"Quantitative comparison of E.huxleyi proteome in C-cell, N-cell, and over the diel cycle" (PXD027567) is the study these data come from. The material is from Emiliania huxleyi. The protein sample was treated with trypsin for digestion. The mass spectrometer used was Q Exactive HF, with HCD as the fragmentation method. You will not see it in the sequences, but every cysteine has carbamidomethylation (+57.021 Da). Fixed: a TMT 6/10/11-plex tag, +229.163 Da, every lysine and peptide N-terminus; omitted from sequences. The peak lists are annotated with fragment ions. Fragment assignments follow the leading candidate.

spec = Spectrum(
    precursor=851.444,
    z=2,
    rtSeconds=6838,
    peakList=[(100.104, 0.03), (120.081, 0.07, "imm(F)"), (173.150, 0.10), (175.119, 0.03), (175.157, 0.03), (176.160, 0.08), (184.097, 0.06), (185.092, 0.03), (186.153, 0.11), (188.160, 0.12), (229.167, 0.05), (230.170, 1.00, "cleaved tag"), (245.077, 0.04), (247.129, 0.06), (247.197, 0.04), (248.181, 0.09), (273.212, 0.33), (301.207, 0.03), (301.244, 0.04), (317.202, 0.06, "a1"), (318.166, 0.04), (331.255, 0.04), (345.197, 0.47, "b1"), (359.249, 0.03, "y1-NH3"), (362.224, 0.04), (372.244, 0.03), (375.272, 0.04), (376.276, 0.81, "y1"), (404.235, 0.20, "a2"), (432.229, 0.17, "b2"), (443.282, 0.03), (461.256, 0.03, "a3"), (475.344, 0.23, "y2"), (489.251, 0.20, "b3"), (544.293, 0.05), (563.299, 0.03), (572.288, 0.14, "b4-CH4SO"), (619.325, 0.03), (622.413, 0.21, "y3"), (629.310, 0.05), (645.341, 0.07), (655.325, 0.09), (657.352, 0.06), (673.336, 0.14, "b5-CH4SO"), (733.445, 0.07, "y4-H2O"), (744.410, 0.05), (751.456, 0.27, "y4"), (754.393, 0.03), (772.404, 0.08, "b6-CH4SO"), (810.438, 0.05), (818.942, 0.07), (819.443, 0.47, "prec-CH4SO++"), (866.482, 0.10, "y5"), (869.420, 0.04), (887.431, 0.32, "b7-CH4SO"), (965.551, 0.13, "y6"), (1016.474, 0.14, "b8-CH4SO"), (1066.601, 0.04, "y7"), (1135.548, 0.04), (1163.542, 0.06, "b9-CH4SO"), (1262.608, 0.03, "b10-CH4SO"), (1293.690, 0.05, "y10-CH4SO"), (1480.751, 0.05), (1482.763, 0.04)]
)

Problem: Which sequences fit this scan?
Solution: DSGM[Oxidation]TVDEFVK
Confidence: 0.99
Other contenders: nothing close

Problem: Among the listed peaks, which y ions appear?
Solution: y1, y2, y3, y4, y5, y6 and y7.

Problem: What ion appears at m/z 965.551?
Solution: Peak at m/z 965.551, assigned y6: the last 6 residues (VDEFVK), charge 1+.